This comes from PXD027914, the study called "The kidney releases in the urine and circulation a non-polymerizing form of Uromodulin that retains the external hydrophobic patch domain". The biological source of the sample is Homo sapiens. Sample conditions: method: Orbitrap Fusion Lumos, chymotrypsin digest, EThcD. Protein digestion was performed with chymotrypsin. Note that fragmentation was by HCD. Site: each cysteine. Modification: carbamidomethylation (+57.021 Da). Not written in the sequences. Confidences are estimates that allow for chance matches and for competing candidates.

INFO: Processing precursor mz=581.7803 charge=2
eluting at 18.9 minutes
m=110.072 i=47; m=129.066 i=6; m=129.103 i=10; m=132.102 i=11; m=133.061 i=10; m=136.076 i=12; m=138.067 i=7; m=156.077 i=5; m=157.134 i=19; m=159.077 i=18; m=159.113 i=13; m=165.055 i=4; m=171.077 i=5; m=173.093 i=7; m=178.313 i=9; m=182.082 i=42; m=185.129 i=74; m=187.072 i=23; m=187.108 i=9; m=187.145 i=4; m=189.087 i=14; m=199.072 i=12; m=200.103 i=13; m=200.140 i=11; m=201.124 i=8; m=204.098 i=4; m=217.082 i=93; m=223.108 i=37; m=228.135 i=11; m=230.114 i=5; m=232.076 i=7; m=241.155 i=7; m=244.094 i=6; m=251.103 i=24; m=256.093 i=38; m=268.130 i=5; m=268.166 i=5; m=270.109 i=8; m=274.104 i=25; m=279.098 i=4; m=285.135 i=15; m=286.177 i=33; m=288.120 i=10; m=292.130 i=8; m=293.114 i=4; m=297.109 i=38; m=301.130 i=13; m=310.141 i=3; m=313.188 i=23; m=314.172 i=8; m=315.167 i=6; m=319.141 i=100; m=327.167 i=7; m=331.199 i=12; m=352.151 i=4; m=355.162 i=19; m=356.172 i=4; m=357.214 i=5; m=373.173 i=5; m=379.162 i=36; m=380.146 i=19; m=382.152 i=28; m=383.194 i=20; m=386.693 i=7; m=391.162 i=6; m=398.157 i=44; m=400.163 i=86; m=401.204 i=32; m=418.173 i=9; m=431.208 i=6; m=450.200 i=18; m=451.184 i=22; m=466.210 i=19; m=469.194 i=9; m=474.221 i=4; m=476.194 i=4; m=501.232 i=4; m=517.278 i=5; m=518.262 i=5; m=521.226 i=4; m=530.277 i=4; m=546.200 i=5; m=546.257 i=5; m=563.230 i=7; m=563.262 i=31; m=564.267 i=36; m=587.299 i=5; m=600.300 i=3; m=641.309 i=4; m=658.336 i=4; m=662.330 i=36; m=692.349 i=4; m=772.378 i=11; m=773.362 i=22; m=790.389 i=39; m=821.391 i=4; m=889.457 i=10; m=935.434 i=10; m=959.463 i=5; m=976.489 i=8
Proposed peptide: DASVQVKACAGG
Conf.: very high, 99%
Also possible: none in contention
Monoisotopic mass: 1161.5448 Da
Intensity explained: 18%
Bonds covered: 7 of 11
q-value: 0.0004
From protein: Uromodulin (UMOD, P07911)
Residues: 259-270
Species: Homo sapiens
Peptide ends: one end was not made by the enzyme
What each peak is:
* 133.06 = y2
* 159.08 = a2
* 187.07 = b2
* 204.10 = y3
* 256.09 = b3-18
* 274.10 = b3
* 355.16 = b4-18
* 373.17 = b4
* 501.23 = b5
* 563.26 = y6
* 600.30 = b6
* 662.33 = y7
* 773.36 = y8-17
* 790.39 = y8
* 889.46 = y9
* 959.46 = b9
* 976.49 = y10